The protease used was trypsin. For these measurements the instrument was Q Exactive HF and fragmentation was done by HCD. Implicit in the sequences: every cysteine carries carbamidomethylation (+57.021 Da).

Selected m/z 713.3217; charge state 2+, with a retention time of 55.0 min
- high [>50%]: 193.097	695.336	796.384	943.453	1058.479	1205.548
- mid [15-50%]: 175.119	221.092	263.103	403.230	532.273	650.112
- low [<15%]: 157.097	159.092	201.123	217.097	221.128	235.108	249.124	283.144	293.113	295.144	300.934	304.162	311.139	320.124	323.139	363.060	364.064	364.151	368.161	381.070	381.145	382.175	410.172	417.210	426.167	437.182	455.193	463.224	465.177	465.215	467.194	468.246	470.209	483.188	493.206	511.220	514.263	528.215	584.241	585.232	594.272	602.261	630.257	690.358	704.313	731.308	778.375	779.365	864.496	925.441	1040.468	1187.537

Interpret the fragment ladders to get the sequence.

Neutral precursor mass: 1424.629 Da, from m/z 713.3217 at charge 2+.

y ladder as read from the C-terminus, with water plus a proton (19.018) as the base:
y1 175.119: +156.101 = R
y2 304.162: +129.043 = E
y3 403.230: +99.068 = V
y4 532.273: +129.043 = E
y5 695.336: +163.063 = Y
y6 796.384: +101.048 = T
y7 943.453: +147.069 = F
y8 1058.479: +115.026 = D
y9 1205.548: +147.069 = F
From the last y ion to the intact peptide (MH+): 220.09 = perhaps G + Y (order unknown)

b ions in order from the N-terminus, measured from a proton (1.007):
b2 221.092: +220.085 = perhaps G + Y (order unknown)
b3 368.161: +147.069 = F
b4 483.188: +115.027 = D
b5 630.257: +147.069 = F
b6 731.308: +101.051 = T

So far the sequence reads [220.085 Da]FDFTYEVER, with masses in place of the unread parts.

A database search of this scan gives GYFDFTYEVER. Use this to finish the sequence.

The gap of 220.085 is GY, calculated 220.085.
Whole peptide: calculated 1424.625 Da, measured 1424.629.

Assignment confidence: 99%
Interpreted peaks: 175.119 is y1, 304.162 is y2, 403.230 is y3, 532.273 is y4, 695.336 is y5, 796.384 is y6, 943.453 is y7, 1058.479 is y8, 1205.548 is y9, 221.092 is b2, 368.161 is b3, 483.188 is b4, 630.257 is b5, 731.308 is b6, 514.263 is y4-H2O, 778.375 is y6-H2O, 779.365 is y6-NH3, 925.441 is y7-H2O, 463.224 is y7-H2O²⁺, 1040.468 is y8-H2O, 1187.537 is y9-H2O, 594.272 is y9-H2O²⁺, 465.177 is b4-H2O, 193.097 is a2, 455.193 is a4, 602.261 is a5, 704.313 is precursor-H2O²⁺, 221.128 is int FT-CO, 235.108 is int FD-CO, 249.124 is int FT, 263.103 is int FD, 283.144 is int YF-CO, 293.113 is int YE, 311.139 is int YF, 364.151 is int DFT, 410.172 is int FDF, 426.167 is int YFD, 511.220 is int FDFT